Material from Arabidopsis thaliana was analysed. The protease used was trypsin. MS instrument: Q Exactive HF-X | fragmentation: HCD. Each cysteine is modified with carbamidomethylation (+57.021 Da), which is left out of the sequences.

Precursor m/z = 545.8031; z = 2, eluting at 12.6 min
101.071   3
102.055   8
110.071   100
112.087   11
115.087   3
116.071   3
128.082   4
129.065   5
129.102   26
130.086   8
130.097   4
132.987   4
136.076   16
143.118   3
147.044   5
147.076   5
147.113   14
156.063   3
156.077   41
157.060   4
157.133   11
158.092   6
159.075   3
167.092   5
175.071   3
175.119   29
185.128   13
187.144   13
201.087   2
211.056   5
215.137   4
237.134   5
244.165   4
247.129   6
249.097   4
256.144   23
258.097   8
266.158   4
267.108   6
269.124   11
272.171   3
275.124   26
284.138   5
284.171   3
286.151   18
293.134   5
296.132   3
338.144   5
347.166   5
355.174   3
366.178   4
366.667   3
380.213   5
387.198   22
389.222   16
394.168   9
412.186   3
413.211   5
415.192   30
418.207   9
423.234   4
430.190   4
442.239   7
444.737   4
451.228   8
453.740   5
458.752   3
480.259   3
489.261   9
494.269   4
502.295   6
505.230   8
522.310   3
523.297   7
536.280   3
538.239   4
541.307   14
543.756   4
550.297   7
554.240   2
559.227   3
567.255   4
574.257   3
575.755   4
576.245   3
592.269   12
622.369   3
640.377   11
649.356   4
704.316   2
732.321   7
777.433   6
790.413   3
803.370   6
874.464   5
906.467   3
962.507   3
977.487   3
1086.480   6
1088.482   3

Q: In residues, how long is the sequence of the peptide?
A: Number of residues: 10.

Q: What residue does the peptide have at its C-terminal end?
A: K, lysine.

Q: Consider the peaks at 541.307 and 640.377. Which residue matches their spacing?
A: The two peaks differ by 99.070; this matches valine (V), residue mass 99.068.

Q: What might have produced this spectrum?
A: IAEHVVTGHK
How sure: high, 99%

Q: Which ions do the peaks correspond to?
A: 147.113 y1, 284.171 y2, 442.239 y4, 541.307 y5, 640.377 y6, 777.433 y7, 389.222 y7^2, 906.467 y8, 453.740 y8^2, 489.261 y9^2, 185.128 b2, 451.228 b4, 550.297 b5, 649.356 b6, 129.102 y1-H2O, 130.086 y1-NH3, 266.158 y2-H2O, 523.297 y5-H2O, 622.369 y6-H2O, 380.213 y7-H2O^2, 444.737 y8-H2O^2, 480.259 y9-H2O^2, 157.133 a2, 423.234 a4, 296.132 TGH internal, 338.144 AEH internal, 366.178 EHV internal, 102.055 imm. E, 110.071 imm. H

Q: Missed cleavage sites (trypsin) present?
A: None.